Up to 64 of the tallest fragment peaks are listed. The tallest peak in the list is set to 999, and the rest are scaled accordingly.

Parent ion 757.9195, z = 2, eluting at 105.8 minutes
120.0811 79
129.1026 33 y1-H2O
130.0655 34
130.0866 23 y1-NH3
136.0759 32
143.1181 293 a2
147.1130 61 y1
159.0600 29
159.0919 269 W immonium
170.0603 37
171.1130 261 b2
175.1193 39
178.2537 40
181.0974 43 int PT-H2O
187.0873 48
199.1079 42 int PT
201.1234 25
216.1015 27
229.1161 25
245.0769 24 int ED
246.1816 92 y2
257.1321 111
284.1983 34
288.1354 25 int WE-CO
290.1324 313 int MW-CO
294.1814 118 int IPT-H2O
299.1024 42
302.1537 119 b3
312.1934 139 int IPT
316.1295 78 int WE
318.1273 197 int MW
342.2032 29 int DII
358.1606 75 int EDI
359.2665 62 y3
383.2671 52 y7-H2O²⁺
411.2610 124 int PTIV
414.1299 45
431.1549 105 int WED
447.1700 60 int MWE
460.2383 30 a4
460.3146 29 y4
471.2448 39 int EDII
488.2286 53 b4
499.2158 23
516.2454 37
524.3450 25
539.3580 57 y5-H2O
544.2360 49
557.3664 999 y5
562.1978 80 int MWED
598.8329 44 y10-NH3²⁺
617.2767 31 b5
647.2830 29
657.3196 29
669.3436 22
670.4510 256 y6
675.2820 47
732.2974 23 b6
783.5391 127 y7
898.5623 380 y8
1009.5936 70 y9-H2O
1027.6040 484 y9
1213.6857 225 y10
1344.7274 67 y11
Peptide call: AVMWEDIIPTIVK
Confidence: confident
Calculated mass: 1513.8214 Da
Error: +2.0 ppm
Explained intensity: 86%
Bond coverage: 11 of 12
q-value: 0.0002
Order not shown by the fragments: A1-V2

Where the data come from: Derived from Moorella thermoacetica ATCC 39073. The sample: strain: ATCC 39073. Proteolytic enzyme: trypsin. Tandem mass spectra were obtained on Orbitrap Fusion Lumos by means of HCD fragmentation.